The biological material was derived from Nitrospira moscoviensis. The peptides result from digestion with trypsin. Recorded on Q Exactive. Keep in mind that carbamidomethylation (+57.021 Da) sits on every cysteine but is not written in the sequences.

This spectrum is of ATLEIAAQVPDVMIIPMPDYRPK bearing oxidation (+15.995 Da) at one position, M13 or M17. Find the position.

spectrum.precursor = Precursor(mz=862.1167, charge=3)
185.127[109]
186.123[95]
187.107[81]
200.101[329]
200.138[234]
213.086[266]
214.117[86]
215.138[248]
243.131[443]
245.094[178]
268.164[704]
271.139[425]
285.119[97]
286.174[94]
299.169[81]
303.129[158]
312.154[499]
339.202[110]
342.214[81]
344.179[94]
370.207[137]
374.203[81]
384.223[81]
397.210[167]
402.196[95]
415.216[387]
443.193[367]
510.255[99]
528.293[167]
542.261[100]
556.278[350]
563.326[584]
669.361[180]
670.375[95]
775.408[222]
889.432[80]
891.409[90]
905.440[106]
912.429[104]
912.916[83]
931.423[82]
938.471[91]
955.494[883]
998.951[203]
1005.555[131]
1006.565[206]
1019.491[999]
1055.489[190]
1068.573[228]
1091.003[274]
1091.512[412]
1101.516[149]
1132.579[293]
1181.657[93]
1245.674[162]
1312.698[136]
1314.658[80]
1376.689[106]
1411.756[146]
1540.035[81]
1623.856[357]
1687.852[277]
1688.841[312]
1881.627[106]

Compatible with y8 at 1019.491, y9 at 1132.579 and y10 at 1245.674: M17. Not compatible: M13. site: M17 | peptide: ATLEIAAQVPDVMIIPM[Oxidation]PDYRPK.

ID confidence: very high, 98%
Assignments: b3-H2O = 268.164 | internal AAQ = 271.139 | b3 = 286.174 | internal AQV = 299.169 | internal VPD = 312.154 | internal TLE = 344.179 | internal AAQV = 370.207 | internal IAAQ = 384.223 | b4-H2O = 397.210 | b4 = 415.216 | internal PDVM = 443.193 | y8++ = 510.255 | b5 = 528.293 | internal PDVMI = 556.278 | y4 = 563.326 | internal PDVMII = 669.361 | b7 = 670.375 | y6 = 775.408 | y8-CH4SO = 955.494 | y8 = 1019.491 | y9-CH4SO = 1068.573 | y9 = 1132.579 | y10-CH4SO = 1181.657 | y10 = 1245.674 | y11-CH4SO = 1312.698 | y11 = 1376.689 | y14-CH4SO = 1623.856 | y14 = 1687.852 | y14 M+1 = 1688.841